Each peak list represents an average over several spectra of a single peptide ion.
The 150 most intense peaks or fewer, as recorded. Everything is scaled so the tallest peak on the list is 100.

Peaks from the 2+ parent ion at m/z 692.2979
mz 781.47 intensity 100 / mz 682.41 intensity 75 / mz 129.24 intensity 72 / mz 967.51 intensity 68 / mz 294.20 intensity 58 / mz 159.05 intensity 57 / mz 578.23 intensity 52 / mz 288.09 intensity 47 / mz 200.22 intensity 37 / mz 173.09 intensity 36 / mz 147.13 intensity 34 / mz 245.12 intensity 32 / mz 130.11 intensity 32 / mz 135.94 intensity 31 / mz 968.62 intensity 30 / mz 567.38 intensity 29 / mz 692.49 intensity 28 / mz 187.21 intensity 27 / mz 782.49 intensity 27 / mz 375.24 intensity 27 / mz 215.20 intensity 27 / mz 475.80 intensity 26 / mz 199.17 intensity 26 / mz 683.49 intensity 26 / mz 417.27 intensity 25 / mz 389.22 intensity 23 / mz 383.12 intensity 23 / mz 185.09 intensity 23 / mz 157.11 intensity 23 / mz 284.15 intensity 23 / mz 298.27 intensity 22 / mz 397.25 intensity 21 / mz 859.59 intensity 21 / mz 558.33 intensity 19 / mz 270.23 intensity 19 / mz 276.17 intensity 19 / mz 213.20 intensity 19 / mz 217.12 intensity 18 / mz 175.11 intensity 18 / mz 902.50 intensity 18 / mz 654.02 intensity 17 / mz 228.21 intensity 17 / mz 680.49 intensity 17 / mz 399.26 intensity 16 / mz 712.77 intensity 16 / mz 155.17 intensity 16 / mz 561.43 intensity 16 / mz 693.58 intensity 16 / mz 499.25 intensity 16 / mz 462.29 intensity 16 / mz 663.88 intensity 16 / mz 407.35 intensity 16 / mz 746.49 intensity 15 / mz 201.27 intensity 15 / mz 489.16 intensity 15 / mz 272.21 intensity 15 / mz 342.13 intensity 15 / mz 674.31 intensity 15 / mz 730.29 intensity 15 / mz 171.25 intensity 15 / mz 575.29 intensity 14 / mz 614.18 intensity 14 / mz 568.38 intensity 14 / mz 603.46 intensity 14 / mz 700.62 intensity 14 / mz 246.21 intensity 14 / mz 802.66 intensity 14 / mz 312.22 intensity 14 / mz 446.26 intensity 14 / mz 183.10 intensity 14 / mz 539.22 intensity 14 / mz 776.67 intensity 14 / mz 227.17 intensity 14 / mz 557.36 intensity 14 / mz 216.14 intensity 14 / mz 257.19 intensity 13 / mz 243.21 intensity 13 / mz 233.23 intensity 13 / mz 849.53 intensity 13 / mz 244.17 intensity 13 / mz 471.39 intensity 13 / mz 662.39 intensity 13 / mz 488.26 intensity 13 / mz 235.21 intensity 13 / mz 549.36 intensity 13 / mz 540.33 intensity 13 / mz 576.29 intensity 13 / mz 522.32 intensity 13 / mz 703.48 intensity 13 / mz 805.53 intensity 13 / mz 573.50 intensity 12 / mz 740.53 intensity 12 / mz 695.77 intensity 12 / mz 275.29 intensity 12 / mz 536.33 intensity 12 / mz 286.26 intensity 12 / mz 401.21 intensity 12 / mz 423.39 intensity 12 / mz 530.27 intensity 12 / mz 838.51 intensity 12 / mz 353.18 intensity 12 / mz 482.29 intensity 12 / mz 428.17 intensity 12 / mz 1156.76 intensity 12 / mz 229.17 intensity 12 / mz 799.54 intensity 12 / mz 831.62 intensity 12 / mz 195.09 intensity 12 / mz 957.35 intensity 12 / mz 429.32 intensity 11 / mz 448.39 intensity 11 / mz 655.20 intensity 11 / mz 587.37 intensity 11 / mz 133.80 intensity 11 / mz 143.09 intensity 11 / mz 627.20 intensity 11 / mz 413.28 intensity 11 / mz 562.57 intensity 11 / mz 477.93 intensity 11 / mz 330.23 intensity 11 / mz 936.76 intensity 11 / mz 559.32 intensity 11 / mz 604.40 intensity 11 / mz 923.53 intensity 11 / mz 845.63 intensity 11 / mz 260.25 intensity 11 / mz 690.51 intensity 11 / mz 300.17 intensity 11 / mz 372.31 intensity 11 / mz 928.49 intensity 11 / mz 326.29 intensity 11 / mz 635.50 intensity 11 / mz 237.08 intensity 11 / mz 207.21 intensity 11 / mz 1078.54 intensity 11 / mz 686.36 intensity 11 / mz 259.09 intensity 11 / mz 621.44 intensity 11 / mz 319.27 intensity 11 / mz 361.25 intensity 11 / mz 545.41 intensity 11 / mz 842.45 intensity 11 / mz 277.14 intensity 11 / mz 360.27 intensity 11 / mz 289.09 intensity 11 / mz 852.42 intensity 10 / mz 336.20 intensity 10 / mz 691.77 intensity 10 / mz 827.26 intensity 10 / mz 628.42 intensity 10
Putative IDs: {"GDDEWVDC(+57.02)IFK": 0.99}
Calculated mass: 1382.5813 Da
Cleavages seen: 9 of 10
Peaks accounted for: 147.13 (y1), 294.20 (y2), 407.35 (y3), 567.38 (y4), 682.41 (y5), 781.47 (y6), 967.51 (y7), 173.09 (b2), 288.09 (b3), 276.17 (y2-H2O), 159.05 (imm. W), 568.38 (y4 isotope), 782.49 (y6 isotope), 968.62 (y7 isotope)

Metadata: Derived from Zea mays. For these spectra the fragmentation method was HCD. Fragment masses are of low resolution, good to about 0.5 m/z.